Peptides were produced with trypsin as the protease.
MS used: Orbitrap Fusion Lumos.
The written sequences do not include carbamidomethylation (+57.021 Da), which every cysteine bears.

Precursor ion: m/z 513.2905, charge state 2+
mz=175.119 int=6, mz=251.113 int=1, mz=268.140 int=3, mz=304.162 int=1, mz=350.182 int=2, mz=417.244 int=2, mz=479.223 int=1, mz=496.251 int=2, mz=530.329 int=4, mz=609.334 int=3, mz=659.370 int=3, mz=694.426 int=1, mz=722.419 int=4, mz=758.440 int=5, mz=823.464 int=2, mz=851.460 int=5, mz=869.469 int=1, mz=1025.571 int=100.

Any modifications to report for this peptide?
Yes, the peptide is modified: cyclisation to pyroglutamate on the N-terminus.

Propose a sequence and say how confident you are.
[Gln->pyro-Glu]-QRVELLER
Confidence in the match: 0.99

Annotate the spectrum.
y(1) (175.119); b(2)-NH3 (251.113); b(2) (268.140); y(2) (304.162); b(3)-NH3 (350.182); y(3) (417.244); b(4)-NH3 (479.223); b(4) (496.251); y(4) (530.329); b(5) (609.334); y(5) (659.370); a(6) (694.426); b(6) (722.419); y(6) (758.440); a(7) (823.464); b(7) (851.460); p (1025.571)

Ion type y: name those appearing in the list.
y1, y2, y3, y4, y5 and y6.

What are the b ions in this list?
b2, b4, b5, b6 and b7.

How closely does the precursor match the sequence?
Against the calculated m/z of 513.2905, the error is -0.1 ppm.